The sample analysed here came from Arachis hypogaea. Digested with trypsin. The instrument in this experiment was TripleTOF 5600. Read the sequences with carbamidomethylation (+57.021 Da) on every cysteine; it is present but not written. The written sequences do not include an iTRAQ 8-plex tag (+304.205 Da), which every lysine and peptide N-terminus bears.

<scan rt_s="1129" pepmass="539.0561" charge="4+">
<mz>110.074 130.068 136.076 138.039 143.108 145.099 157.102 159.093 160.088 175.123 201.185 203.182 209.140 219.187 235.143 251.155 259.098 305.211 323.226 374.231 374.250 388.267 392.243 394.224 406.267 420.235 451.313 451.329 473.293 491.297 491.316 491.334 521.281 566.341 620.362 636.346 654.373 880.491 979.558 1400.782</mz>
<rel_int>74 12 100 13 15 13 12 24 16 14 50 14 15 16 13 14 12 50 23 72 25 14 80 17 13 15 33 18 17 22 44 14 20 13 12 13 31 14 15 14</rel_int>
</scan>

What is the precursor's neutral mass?
2152.195 Da, which is the difference m/z − 1.00728 multiplied by 4.

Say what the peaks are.
110.074 immonium H | 136.076 immonium Y | 305.211 tag ion | 392.243 b1+ | 451.313 y1+ | 473.293 b2-H2O+ | 491.316 b2+ | 566.341 y2+ | 654.373 b3+ | 880.491 y5+ | 979.558 y6+ | 1400.782 y10+

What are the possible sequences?
SVYVGNIHVNVTDK
Match confidence: almost certain, 99%

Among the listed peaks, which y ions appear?
y1, y2, y5, y6 and y10.

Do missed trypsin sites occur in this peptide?
No missed cleavages.